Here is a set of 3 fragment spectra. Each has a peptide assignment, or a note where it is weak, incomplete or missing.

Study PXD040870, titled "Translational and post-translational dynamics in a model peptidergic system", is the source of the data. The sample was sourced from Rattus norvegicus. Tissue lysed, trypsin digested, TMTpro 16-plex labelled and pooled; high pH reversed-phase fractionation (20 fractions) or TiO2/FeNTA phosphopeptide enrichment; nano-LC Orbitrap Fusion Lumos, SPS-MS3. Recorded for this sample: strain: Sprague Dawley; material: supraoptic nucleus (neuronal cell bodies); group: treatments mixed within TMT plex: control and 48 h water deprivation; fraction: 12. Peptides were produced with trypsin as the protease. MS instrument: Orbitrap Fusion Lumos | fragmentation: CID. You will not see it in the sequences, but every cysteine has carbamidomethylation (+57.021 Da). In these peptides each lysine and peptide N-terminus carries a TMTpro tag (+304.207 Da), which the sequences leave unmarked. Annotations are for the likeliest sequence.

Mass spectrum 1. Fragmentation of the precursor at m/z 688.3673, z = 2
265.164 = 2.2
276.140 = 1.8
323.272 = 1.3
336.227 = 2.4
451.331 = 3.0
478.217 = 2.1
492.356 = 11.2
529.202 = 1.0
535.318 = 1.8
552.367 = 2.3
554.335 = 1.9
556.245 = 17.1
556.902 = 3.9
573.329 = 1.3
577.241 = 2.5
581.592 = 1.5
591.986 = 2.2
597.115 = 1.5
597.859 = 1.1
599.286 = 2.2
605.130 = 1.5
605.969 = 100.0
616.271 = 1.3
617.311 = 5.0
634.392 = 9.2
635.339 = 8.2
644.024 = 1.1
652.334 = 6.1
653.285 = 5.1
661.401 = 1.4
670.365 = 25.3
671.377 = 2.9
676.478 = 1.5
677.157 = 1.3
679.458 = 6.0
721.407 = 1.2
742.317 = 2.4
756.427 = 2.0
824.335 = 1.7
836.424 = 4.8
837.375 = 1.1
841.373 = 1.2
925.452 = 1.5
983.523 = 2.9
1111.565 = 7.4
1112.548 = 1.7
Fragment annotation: {"y2+": 265.164, "b2+": 535.318, "b3+": 634.392, "b4+": 721.407, "y6+": 742.317, "b5+": 836.424, "y7+": 841.373, "b6+": 983.523, "b7+": 1111.565}
Top candidate: MVVSDFQVF [0.90]
Modified residues: only the fixed ones; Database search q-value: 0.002; Neutral mass: 1374.720 Da

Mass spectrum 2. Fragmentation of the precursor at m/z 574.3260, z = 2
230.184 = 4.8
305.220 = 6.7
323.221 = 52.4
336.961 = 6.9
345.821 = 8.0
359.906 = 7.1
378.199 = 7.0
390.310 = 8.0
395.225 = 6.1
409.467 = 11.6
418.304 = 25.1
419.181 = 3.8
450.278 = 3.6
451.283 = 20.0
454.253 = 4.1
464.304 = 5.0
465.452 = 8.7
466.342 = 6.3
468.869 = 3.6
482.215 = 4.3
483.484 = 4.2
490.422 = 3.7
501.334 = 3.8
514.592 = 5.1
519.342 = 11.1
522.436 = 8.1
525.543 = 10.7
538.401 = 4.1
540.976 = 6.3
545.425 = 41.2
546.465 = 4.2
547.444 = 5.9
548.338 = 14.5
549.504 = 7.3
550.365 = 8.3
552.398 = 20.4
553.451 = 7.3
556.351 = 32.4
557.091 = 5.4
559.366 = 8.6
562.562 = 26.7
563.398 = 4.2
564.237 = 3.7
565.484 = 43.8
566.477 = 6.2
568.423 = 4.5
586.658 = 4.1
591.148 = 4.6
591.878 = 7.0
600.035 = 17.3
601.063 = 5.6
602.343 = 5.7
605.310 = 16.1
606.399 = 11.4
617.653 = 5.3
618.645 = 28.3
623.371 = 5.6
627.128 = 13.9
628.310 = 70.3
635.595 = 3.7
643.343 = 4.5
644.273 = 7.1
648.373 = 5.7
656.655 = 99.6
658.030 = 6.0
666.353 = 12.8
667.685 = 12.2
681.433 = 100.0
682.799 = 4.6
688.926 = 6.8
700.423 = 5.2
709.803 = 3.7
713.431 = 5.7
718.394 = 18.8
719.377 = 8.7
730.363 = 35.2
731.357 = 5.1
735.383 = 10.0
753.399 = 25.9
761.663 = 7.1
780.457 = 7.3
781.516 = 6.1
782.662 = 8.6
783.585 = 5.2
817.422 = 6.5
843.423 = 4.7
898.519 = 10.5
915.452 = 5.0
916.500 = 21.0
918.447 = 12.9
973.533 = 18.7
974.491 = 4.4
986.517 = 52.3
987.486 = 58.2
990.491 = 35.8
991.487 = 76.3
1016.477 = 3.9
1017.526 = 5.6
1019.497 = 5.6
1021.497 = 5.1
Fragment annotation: {"tag ion": 305.220, "a1+": 390.310, "b1+": 418.304, "b2-H2O+": 501.334, "b2+": 519.342, "y6+": 730.363, "y6+ iso1": 731.357, "b5-H2O+": 898.519, "b5+": 916.500, "b6+": 973.533}
Top candidate: LTFSYGR [0.70] or anything else [0.30]
Neutral mass: 1146.637 Da

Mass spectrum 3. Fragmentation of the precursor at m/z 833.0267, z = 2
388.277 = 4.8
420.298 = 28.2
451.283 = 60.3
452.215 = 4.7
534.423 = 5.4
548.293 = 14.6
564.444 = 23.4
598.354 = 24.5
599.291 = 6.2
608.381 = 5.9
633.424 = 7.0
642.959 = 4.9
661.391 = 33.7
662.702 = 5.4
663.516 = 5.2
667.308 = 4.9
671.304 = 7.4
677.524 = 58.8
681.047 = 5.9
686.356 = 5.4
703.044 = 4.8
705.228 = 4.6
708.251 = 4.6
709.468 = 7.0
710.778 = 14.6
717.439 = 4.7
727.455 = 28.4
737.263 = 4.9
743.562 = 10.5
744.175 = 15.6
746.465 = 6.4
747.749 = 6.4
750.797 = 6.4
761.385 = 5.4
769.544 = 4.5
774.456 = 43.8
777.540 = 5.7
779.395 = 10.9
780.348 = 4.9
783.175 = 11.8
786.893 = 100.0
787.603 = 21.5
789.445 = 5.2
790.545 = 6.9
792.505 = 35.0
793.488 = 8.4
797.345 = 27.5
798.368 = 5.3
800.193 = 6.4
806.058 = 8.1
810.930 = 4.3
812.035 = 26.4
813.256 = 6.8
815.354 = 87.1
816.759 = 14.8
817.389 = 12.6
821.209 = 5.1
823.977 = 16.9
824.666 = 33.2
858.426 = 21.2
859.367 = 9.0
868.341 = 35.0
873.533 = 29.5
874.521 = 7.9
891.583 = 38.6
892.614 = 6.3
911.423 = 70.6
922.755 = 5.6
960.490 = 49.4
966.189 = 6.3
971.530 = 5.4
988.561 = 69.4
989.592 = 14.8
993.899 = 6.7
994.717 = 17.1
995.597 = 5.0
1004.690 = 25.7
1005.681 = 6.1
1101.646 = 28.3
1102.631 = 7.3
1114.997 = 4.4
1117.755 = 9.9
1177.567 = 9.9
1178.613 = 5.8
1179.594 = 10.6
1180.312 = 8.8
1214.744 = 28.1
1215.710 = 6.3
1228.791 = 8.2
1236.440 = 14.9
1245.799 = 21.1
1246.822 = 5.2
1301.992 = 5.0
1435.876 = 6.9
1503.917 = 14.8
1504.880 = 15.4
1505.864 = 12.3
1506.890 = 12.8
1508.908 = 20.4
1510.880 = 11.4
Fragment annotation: {"b2+": 548.293, "b3+": 661.391, "a4+": 746.465, "b4+": 774.456, "y4+": 792.505, "b5+": 873.533, "y5+": 891.583, "b6-NH3+": 971.530, "b6+": 988.561, "y6+": 1004.690, "y6+ iso1": 1005.681, "b7+": 1101.646, "b7+ iso1": 1102.631, "y7+": 1117.755, "b8+": 1214.744, "y8-NH3+": 1228.791, "y8+": 1245.799, "y8+ iso1": 1246.822}
Top candidate: DQLIVN[Deamidated]LLK [0.99]
Modified residues: deamidation on N6; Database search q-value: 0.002; Neutral mass: 1664.039 Da